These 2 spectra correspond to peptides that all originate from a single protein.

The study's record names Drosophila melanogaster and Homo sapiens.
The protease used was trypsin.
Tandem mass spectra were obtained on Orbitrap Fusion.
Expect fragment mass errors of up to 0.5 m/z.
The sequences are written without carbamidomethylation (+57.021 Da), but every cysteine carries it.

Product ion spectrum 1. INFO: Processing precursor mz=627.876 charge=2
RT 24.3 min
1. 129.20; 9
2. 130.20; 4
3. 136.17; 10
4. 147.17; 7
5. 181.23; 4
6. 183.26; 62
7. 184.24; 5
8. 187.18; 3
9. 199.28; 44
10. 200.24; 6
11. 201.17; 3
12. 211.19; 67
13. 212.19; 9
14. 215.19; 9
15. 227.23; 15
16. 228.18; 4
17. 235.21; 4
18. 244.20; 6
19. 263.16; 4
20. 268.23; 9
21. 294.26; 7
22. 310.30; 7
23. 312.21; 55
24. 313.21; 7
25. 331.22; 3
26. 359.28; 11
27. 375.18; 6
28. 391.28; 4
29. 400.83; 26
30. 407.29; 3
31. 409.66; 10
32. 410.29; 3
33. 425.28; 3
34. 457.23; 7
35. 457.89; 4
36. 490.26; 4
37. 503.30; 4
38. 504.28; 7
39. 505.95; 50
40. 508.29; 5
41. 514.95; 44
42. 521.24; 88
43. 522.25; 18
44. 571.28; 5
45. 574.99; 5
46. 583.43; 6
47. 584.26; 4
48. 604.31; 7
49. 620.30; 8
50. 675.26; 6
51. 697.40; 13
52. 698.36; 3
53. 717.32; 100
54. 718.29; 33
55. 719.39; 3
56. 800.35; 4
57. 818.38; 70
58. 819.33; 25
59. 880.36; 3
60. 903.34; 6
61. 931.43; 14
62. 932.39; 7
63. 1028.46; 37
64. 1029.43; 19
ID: LIPLTPVPNYK [near certain]
Peaks accounted for: 136.17 imm(Y), 147.17 y1, 199.28 a2, 227.23 b2, 359.28 y6(2+), 400.83 y7-H2O(2+), 409.66 y7(2+), 503.30 y4-H2O, 504.28 y4-NH3, 514.95 y9(2+), 521.24 y4, 522.25 y4 M+1, 571.28 y10(2+), 620.30 y5, 717.32 y6, 718.29 y6 M+1, 800.35 y7-H2O, 818.38 y7, 819.33 y7 M+1, 931.43 y8, 932.39 y8 M+1, 1028.46 y9, 1029.43 y9 M+1

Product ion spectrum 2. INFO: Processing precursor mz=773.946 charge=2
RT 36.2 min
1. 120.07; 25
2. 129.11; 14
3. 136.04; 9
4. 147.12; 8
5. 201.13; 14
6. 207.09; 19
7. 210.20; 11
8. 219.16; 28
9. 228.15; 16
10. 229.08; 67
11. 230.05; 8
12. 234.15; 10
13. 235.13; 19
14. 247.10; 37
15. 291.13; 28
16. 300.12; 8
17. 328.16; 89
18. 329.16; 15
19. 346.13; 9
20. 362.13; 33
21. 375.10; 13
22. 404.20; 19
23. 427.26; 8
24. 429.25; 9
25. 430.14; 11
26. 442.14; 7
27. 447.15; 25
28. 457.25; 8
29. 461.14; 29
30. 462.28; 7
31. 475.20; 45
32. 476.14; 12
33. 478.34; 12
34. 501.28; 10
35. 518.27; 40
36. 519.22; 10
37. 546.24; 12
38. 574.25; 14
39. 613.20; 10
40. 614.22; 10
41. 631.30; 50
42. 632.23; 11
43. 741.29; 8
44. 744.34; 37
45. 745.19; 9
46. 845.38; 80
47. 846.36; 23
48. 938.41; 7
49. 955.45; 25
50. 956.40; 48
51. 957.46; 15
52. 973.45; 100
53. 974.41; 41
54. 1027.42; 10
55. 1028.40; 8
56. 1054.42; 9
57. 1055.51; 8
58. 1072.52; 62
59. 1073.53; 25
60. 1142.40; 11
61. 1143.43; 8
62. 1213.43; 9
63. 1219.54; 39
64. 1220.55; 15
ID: IDVFVQTLLNLGSK [near certain]
Peaks accounted for: 120.07 imm(F), 129.11 y1-H2O, 147.12 y1, 201.13 a2, 229.08 b2, 234.15 y2, 291.13 y3, 300.12 a3, 328.16 b3, 404.20 y4, 447.15 a4, 457.25 b4-H2O, 475.20 b4, 476.14 b4 M+1, 478.34 y9-H2O(2+), 501.28 y5-NH3, 518.27 y5, 519.22 y5 M+1, 546.24 a5, 574.25 b5, 631.30 y6, 632.23 y6 M+1, 744.34 y7, 745.19 y7 M+1, 845.38 y8, 846.36 y8 M+1, 955.45 y9-H2O, 973.45 y9, 974.41 y9 M+1, 1072.52 y10, 1073.53 y10 M+1, 1219.54 y11, 1220.55 y11 M+1

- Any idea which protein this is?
  Nuclear cap-binding protein subunit 1 (Cbp80, Q7K4N3, Drosophila melanogaster).

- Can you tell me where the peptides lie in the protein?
  LIPLTPVPNYK (479-489), IDVFVQTLLNLGSK (547-560).

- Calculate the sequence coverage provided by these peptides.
  Sequence coverage: 25/800 residues, 3%.